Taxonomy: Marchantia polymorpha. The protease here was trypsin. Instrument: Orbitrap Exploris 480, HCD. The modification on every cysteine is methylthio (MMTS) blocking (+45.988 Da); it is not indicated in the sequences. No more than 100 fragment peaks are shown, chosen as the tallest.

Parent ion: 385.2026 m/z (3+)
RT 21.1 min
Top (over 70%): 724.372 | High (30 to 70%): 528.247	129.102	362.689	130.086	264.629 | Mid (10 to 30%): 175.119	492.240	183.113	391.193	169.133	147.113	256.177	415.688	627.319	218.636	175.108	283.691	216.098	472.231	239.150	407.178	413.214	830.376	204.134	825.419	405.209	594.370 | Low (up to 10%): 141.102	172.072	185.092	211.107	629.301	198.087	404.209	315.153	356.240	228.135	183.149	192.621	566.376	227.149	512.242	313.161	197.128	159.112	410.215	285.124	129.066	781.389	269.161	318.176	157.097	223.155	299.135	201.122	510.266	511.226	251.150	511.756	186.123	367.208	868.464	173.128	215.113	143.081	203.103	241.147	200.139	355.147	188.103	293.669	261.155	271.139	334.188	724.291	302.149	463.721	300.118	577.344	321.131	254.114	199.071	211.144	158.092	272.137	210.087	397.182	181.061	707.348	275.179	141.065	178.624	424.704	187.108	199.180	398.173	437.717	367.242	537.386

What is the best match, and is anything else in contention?
LNTTPVHSER (99%)

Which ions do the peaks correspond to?
- y_6, 724.37
- y_4, 528.25
- y_6^2, 362.69
- y_4^2, 264.63
- y_1, 175.12
- y_3, 391.19
- y_5, 627.32
- y_7^2, 413.21
- y_7, 825.42
- b_2-NH3, 211.11
- y_7-H2O^2, 404.21
- b_2, 228.14
- y_9-NH3^2, 512.24
- y_4-NH3, 511.23
- y_9-H2O^2, 511.76
- a_2, 200.14
- int(PVH), 334.19
- y_1-NH3, 158.09
- y_6-NH3, 707.35